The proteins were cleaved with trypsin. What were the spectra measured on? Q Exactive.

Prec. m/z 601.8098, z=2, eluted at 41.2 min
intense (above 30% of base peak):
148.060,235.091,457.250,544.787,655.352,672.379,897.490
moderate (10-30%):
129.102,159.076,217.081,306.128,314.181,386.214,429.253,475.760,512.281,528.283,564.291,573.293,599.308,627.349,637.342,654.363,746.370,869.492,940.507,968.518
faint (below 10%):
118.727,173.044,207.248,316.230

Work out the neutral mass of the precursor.
It comes to 1201.605 Da, via (m/z − 1.00728) × 2.

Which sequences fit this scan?
  RTQAPTK(gg)ASE	99%

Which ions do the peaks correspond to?
y1 (148.060); internal-AS (159.076); y2-18 (217.081); y2 (235.091); y3 (306.128); internal-K(gg)A (314.181); b3 (386.214); a4 (429.253); b4 (457.250); b8-18(2+) (475.760); internal-APTK(gg) (512.281); b9(2+) (528.283); b6-18 (637.342); b6 (655.352); y6 (746.370); a7 (869.492); b7 (897.490); b8 (968.518)

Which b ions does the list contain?
b3, b4, b6, b7, b8 and b9.